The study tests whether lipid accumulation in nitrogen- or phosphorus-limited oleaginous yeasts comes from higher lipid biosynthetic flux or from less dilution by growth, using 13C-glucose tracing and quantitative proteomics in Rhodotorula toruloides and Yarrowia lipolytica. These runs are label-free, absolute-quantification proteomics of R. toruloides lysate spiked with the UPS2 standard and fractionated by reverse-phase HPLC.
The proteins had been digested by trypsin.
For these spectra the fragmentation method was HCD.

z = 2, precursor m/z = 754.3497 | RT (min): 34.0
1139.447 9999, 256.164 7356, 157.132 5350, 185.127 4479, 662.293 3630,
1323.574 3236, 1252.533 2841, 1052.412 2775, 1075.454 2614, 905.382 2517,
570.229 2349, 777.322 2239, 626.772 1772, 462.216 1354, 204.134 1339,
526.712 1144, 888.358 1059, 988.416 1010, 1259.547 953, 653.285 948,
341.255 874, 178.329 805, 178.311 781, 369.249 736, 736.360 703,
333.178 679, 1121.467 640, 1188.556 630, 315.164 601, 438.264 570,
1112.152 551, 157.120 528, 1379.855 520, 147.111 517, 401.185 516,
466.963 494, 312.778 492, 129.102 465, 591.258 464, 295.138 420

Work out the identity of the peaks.
y1 +K at 147.11; y2 +G at 204.13; y3 +E at 333.18; y4 +E at 462.22; y5 +E at 591.26; y6 +A at 662.29; y7 +D at 777.32; y8 +Q at 905.38; y9 +M(ox) at 1052.41; y9++ at 526.71; y10 +S at 1139.45; y10++ at 570.23; y11 +L at 1252.53; y11++ at 626.77; y12 +A at 1323.57; b2 +AI at 185.13; b3 +A at 256.16; b4 +L at 369.25; y1-H2O at 129.10; y3-H2O at 315.16; y8-NH3 at 888.36; y9-CH4SO at 988.42; y10-CH4SO at 1075.45; y12-H2O++ at 653.29; b5-H2O at 438.26; a2 at 157.13; a4 at 341.26

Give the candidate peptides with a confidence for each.
AIALSM(ox)QDAEEEGK
Est. probability: 99%

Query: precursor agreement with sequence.
The computed m/z is 754.3509; the error is therefore -1.6 ppm.

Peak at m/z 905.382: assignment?
m/z 905.382: y8, the last 8 residues (QDAEEEGK), charge 1+.

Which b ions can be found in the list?
b2, b3 and b4.

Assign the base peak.
Peak at m/z 1139.447, assigned y10: the last 10 residues (SMQDAEEEGK), charge 1+.